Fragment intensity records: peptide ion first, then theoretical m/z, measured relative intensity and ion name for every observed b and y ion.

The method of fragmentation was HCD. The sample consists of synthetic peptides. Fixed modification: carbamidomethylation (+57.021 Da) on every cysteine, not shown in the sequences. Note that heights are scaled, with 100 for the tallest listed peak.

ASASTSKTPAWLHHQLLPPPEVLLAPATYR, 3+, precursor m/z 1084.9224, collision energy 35
159.076 <4.3> [b2]
175.119 <7.5> [y1]
230.114 <2.6> [b3]
317.146 <2.7> [b4]
418.193 <1.9> [b5]
607.320 <17.2> [y5]
633.320 <7.2> [b7]
663.874 <39.1> [y12++]
669.844 <5.3> [b13++]
678.357 <13.4> [y6]
712.401 <21.2> [y13++]
734.368 <12.1> [b8]
738.373 <8.2> [b14++]
791.441 <11.3> [y7]
802.402 <26.5> [b15++]
858.944 <16.4> [b16++]
904.525 <7.0> [y8]
915.487 <8.7> [b17++]
1003.594 <8.7> [y9]
1088.537 <3.1> [b11]
1132.636 <2.7> [y10]
1201.621 <7.9> [b12]
1229.689 <15.2> [y11]
1231.663 <2.8> [b23++]
1260.200 <3.8> [y22++]
1310.724 <4.3> [y23++]
1326.742 <24.1> [y12]
1338.680 <9.4> [b13]
1423.794 <100.0> [y13]
1536.878 <11.7> [y14]
1649.963 <6.8> [y15]
1716.882 <2.3> [b16]
1778.021 <3.5> [y16]
1829.966 <3.6> [b17]

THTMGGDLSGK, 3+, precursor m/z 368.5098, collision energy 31
147.113 <49.0> [y1]
202.629 <6.0> [y4++]
204.134 <43.2> [y2]
239.114 <80.1> [b2]
291.166 <100.0> [y3]
340.162 <58.3> [b3]
404.250 <27.5> [y4]
519.277 <10.8> [y5]
576.299 <6.2> [y6]
585.245 <7.1> [b6]
633.320 <10.7> [y7]
700.272 <16.4> [b7]

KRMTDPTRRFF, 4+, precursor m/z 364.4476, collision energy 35
166.086 <3.9> [y1]
208.626 <0.7> [b3++]
259.149 <0.8> [b4++]
275.157 <1.3> [y6+++]
285.203 <0.6> [b2]
313.155 <0.9> [y2]
313.182 <1.4> [y4++]
347.182 <0.7> [y8+++]
363.706 <2.6> [y5++]
412.232 <100.0> [y6++]
415.713 <0.7> [b7++]
442.896 <2.9> [y10+++]
469.256 <2.3> [y3]
469.746 <4.1> [y7++]
517.292 <1.8> [b4]
520.270 <5.2> [y8++]
585.790 <3.7> [y9++]
632.318 <2.3> [b5]

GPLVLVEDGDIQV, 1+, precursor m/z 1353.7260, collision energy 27
155.081 <3.2> [b2]
246.145 <13.4> [y2]
268.166 <20.0> [b3]
359.229 <2.9> [y3]
367.234 <32.2> [b4]
480.318 <62.7> [b5]
579.386 <84.4> [b6]
646.304 <4.4> [y6]
708.429 <39.2> [b7]
775.347 <16.0> [y7]
823.456 <34.5> [b8]
874.415 <11.5> [y8]
880.477 <11.3> [b9]
987.499 <8.4> [y9]
995.504 <100.0> [b10]
1086.568 <4.0> [y10]
1108.589 <57.6> [b11]
1236.647 <26.3> [b12]